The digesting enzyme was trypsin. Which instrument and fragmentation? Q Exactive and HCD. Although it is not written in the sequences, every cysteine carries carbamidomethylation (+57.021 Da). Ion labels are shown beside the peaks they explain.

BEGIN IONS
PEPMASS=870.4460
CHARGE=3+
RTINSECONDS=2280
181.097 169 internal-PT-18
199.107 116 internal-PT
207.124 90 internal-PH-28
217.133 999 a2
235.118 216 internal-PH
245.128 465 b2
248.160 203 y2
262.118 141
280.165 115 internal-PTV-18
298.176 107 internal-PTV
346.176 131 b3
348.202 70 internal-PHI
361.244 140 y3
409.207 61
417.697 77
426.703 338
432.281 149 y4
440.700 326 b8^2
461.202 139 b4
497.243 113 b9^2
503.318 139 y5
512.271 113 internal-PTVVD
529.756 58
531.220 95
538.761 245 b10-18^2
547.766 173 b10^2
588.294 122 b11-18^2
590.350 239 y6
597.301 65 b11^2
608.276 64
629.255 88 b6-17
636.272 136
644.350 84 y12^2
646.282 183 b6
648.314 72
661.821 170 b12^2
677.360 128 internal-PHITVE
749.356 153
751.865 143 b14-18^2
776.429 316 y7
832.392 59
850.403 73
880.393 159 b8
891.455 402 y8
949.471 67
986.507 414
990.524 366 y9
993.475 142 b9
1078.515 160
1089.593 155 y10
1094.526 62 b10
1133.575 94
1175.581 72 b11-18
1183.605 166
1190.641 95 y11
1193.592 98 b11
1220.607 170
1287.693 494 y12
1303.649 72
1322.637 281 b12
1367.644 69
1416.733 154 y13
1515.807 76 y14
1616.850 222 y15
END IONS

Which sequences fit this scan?
#1 PFTDANPHITVEPTVVDWSAALTK	0.99

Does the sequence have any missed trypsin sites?
None.

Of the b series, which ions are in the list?
b2, b3, b4, b6, b8, b9, b10, b11 and b12.

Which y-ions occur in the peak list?
y2, y3, y4, y5, y6, y7, y8, y9, y10, y11, y12, y13, y14 and y15.